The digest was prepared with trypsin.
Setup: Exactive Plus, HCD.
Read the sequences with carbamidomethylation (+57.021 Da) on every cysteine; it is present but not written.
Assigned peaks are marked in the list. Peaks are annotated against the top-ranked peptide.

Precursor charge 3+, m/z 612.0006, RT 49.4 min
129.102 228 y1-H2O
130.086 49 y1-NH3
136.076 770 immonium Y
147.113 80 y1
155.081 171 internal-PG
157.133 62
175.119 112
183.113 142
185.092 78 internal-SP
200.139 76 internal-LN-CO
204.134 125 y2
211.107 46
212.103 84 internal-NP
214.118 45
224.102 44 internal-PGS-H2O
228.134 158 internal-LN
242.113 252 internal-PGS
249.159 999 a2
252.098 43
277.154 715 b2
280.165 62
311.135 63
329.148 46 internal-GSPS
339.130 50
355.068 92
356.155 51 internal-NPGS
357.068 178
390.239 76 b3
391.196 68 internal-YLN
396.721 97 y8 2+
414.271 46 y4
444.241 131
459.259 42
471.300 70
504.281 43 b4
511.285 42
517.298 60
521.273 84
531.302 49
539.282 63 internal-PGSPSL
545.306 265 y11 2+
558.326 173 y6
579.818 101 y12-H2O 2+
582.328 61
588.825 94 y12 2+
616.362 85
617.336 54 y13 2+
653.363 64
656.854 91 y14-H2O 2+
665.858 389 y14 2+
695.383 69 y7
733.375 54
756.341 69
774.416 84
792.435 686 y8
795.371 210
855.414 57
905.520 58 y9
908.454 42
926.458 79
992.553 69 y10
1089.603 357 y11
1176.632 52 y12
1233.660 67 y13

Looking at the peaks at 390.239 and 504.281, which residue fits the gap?
They sit 114.042 apart, and that matches asparagine (N) (residue mass 114.043).

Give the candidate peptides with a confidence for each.
LYLNPGSPSLPHSGPLGK
How sure: 99%

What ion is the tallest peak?
The m/z 249.159 peak is a2, meaning the first 2 residues (LY), charge 1+, minus CO.